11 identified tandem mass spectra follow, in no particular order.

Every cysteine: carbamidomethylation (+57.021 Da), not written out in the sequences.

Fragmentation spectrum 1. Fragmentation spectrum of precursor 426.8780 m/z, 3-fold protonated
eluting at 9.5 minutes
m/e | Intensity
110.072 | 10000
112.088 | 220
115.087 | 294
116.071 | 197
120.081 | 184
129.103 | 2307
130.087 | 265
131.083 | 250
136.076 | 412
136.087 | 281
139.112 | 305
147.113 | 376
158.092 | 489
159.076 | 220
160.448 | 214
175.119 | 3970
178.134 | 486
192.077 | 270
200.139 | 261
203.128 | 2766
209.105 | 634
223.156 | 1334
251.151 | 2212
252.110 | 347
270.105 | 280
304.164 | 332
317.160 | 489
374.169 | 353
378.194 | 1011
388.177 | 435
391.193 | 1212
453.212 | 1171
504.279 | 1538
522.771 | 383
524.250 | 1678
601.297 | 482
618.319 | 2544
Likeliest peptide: HLSDAHNISER [99%]
Elemental formula: C52H83N19O19; Mass error: +0.7 ppm; Share of listed intensity explained: 75%; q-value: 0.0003; Organism: Homo sapiens
Matched peaks: 110.072 [imm H]; 175.119 [y1]; 618.319 [y5]; 251.151 [b2]; 524.250 [b5]; 504.279 [y4]; 223.156 [a2]; 391.193 [y3]; 453.212 [b4]; 378.194 [y6++]; 209.105 [internal AH]; 158.092 [y1-NH3]; 601.297 [y5-NH3]; 388.177 [b7++]; 374.169 [y3-NH3]; 252.110 [internal HN]; 304.164 [y2]; 112.088 [imm R-NH3]

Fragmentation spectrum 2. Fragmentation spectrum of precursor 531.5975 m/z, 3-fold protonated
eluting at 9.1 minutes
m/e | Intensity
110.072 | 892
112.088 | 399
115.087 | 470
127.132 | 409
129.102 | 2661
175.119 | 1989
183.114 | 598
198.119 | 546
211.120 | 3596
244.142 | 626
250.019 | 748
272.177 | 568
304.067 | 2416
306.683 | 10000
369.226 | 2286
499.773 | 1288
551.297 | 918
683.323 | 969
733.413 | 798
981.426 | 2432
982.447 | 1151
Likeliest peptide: ARPPEEGEDSRPPR [90%]
Elemental formula: C65H105N23O24; Mass error: +0.2 ppm; Share of listed intensity explained: 67%; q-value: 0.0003; Organism: Homo sapiens
Matched peaks: 306.683 [y5++]; 211.120 [b2-NH3]; 981.426 [b9]; 369.226 [y3]; 175.119 [y1]; 683.323 [y12++]; 551.297 [b5]; 244.142 [internal SR]; 272.177 [y2]; 112.088 [imm R-NH3]

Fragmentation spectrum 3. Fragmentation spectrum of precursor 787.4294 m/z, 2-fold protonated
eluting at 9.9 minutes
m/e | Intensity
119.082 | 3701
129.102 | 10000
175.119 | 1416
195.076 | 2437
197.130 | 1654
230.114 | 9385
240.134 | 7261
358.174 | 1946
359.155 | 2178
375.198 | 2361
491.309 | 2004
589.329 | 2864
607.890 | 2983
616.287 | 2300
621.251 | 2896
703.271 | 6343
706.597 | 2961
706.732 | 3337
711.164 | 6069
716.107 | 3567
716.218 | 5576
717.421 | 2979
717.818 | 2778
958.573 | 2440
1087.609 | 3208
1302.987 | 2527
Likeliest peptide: TQEKEQIKTLNNK [99%]
Elemental formula: C66H116N20O24; Mass error: -1.8 ppm; Share of listed intensity explained: 41%; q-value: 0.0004; Organism: Homo sapiens
Matched peaks: 129.102 [y1-H2O]; 230.114 [b2]; 1087.609 [y9]; 717.421 [y6]; 589.329 [y5]; 958.573 [y8]; 375.198 [y3]; 616.287 [b5]; 359.155 [b3]; 358.174 [y3-NH3]

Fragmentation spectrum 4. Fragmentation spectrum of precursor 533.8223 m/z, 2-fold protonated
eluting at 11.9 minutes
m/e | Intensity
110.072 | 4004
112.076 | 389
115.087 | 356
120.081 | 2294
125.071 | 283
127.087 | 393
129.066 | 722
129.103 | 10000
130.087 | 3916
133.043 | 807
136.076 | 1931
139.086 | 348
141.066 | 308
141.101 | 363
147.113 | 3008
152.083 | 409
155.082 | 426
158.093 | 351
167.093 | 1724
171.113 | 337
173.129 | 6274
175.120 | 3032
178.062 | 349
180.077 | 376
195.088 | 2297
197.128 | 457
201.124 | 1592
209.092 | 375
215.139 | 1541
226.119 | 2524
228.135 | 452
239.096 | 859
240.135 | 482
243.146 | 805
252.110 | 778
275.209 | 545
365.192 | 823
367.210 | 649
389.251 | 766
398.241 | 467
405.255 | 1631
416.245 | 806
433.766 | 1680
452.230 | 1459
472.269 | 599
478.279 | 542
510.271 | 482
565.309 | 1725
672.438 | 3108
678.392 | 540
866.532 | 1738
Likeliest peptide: SLGHGLINKK [99%]
Elemental formula: C47H83N15O13; Mass error: +0.5 ppm; Share of listed intensity explained: 70%; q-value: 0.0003; Organism: Homo sapiens
Matched peaks: 129.103 [y1-H2O]; 173.129 [a2]; 110.072 [imm H]; 130.087 [y1-NH3]; 672.438 [y6]; 147.113 [y1]; 195.088 [internal GH]; 866.532 [y8]; 565.309 [b6]; 167.093 [internal GH-CO]; 433.766 [y8++]; 405.255 [y7++]; 201.124 [b2]; 452.230 [b5]; 365.192 [internal LGHG]; 243.146 [internal NK]; 252.110 [internal GHG]; 389.251 [y3]; 275.209 [y2]; 678.392 [b7]; 240.135 [b3-H2O]; 398.241 [internal GLIN]; 228.135 [internal IN]; 171.113 [internal LG]

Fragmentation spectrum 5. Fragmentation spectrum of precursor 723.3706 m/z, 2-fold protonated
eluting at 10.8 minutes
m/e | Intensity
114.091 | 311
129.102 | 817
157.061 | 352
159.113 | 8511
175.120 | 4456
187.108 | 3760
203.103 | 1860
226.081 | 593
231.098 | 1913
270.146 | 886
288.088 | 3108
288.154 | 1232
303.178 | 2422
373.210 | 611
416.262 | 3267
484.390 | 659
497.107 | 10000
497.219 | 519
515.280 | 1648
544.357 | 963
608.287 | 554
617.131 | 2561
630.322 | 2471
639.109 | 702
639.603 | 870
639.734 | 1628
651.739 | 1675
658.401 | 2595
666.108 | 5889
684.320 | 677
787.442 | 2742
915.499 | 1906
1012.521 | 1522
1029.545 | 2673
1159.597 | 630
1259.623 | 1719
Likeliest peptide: SVTENQENKLQR [99%]
Elemental formula: C58H100N20O23; Mass error: -0.3 ppm; Share of listed intensity explained: 59%; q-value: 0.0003; Organism: Homo sapiens
Matched peaks: 159.113 [a2]; 175.120 [y1]; 187.108 [b2]; 416.262 [y3]; 787.442 [y6]; 1029.545 [y8]; 658.401 [y5]; 630.322 [y10++]; 303.178 [y2]; 231.098 [internal TE]; 915.499 [y7]; 203.103 [internal TE-CO]; 1259.623 [y10]; 515.280 [y8++]; 1012.521 [y8-NH3]; 288.154 [b3]; 544.357 [y4]; 270.146 [b3-H2O]

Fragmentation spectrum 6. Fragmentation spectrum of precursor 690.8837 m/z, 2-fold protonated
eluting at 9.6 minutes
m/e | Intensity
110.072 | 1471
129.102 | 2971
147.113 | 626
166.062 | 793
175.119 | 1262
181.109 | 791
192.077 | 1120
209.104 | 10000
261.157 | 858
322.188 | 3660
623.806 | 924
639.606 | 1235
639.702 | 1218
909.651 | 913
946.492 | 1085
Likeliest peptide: AHIISDQKVQNK [90%]
Elemental formula: C59H101N19O19; Mass error: +0.5 ppm; Share of listed intensity explained: 74%; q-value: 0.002; Organism: Homo sapiens
Matched peaks: 209.104 [b2]; 322.188 [b3]; 129.102 [y1-H2O]; 110.072 [imm H]; 946.492 [y8]; 261.157 [y2]; 181.109 [a2]; 147.113 [y1]

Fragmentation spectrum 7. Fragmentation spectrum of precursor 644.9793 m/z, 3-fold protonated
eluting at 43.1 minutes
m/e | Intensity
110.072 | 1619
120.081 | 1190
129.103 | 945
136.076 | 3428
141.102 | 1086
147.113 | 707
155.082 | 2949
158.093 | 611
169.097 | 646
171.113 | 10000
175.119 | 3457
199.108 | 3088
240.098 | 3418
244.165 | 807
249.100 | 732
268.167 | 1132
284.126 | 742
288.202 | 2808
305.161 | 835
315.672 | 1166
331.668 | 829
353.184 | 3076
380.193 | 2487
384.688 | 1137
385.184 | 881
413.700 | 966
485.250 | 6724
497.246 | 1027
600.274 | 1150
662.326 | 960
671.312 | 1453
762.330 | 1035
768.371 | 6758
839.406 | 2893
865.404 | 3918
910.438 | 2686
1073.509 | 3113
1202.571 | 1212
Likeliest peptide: TPPGLQHEYAAPADYFR [99%]
Elemental formula: C89H125N23O26; Mass error: -0.3 ppm; Share of listed intensity explained: 74%; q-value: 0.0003; Organism: Homo sapiens
Matched peaks: 171.113 [a2]; 768.371 [y6]; 485.250 [y3]; 175.119 [y1]; 136.076 [imm Y]; 1073.509 [y9]; 199.108 [b2]; 353.184 [b4]; 155.082 [internal PG]; 839.406 [y7]; 910.438 [y8]; 110.072 [imm H]; 671.312 [y5]; 1202.571 [y10]; 120.081 [imm F]; 600.274 [y4]; 384.688 [y6++]; 268.167 [a3]; 141.102 [internal AP-CO]; 662.326 [internal PGLQHE]; 305.161 [y2-NH3]; 284.126 [internal PAD]; 169.097 [internal AP]; 158.093 [y1-NH3]

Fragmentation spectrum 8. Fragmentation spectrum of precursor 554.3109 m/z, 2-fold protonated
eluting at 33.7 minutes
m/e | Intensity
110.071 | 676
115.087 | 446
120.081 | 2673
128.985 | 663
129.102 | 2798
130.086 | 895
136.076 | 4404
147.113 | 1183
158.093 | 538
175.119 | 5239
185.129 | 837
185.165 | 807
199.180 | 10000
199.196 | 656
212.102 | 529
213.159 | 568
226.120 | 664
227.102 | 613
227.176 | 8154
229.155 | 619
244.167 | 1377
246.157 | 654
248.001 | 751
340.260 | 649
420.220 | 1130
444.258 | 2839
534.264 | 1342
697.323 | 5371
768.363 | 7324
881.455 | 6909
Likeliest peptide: LLLAYNSSAR [99%]
Elemental formula: C49H82N14O15; Mass error: -1.0 ppm; Share of listed intensity explained: 74%; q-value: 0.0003; Organism: Homo sapiens
Matched peaks: 199.180 [a2]; 227.176 [b2]; 768.363 [y7]; 881.455 [y8]; 697.323 [y6]; 175.119 [y1]; 136.076 [imm Y]; 534.264 [y5]; 420.220 [y4]; 185.129 [internal LA]; 246.157 [y2]; 340.260 [b3]; 158.093 [y1-NH3]

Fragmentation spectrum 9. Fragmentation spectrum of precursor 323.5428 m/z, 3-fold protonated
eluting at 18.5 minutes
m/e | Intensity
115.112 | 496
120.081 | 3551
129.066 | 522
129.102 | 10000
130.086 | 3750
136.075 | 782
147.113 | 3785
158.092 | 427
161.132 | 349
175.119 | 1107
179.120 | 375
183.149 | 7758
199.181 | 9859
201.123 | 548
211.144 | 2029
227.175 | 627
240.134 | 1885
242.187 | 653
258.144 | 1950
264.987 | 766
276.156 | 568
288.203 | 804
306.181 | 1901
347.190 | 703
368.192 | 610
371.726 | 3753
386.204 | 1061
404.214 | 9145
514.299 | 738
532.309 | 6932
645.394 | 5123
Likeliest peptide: LLPLKGAEK [99%]
Elemental formula: C45H81N11O12; Mass error: -0.0 ppm; Share of listed intensity explained: 84%; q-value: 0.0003; Organism: Homo sapiens
Matched peaks: 129.102 [y1-H2O]; 199.181 [a2]; 404.214 [y4]; 183.149 [internal LP-CO]; 532.309 [y5]; 645.394 [y6]; 147.113 [y1]; 371.726 [y7++]; 130.086 [y1-NH3]; 211.144 [internal LP]; 258.144 [y2-H2O]; 386.204 [y4-H2O]; 514.299 [y5-H2O]; 347.190 [y3]; 242.187 [internal LK]; 227.175 [b2]; 276.156 [y2]; 129.066 [internal GA]

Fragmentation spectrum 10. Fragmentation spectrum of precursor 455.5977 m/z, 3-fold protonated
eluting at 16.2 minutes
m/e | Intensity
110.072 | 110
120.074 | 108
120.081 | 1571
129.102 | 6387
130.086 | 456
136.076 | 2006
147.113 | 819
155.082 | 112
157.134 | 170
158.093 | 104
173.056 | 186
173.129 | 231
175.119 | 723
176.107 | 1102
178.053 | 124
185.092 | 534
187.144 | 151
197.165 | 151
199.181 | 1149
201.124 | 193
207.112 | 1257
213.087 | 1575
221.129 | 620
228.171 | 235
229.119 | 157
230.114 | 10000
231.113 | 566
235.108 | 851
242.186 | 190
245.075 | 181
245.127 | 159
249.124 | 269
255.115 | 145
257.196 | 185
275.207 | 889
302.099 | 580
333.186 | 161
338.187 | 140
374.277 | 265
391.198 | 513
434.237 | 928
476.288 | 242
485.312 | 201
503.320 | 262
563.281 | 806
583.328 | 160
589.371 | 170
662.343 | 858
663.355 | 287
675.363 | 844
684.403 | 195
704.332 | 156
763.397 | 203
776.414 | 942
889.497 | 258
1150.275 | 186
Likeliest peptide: LKYALTGDEVKK [99%]
Elemental formula: C62H105N15O19; Mass error: +0.1 ppm; Share of listed intensity explained: 34%; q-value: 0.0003
Matched peaks: 129.102 [y1-H2O]; 136.076 [imm Y]; 776.414 [y7]; 275.207 [y2]; 675.363 [y6]; 147.113 [y1]; 130.086 [y1-NH3]; 374.277 [y3]; 503.320 [y4]; 889.497 [y8]; 476.288 [b4]; 485.312 [y4-H2O]; 242.186 [b2]; 257.196 [y2-H2O]; 589.371 [b5]; 338.187 [y6++]

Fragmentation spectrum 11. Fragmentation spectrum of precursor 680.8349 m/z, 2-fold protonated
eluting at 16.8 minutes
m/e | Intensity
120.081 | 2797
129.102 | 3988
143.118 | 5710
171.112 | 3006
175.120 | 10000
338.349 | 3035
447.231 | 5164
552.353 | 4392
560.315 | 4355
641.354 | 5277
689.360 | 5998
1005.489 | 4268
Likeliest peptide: AVGQGCVEIGSQR [99%]
Elemental formula: C54H93N19O20S; Mass error: -0.9 ppm; Share of listed intensity explained: 66%; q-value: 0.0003; Organism: Homo sapiens
Matched peaks: 175.120 [y1]; 689.360 [y6]; 143.118 [a2]; 447.231 [y4]; 560.315 [y5]; 1005.489 [y9]; 171.112 [b2]

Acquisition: Taxonomy: Homo sapiens. Anti-Flag immunoprecipitation from Flag-TfR1 stably transfected cells; proteins separated on silver-stained gel, excised, destained, reduced (DTT), alkylated (iodoacetamide), trypsin digested overnight; nanoLC-MS/MS on Q Exactive. Sample details: material: cell lysate immunoprecipitate; genotype: stable Flag-TfR1 expression; treatment: anti-Flag pull-down (bait Flag-TfR1); extract: anti-Flag immunoprecipitation, gel-excised tryptic digest. The protease here was trypsin. The fragmentation method was HCD, and the measurements were made on Q Exactive.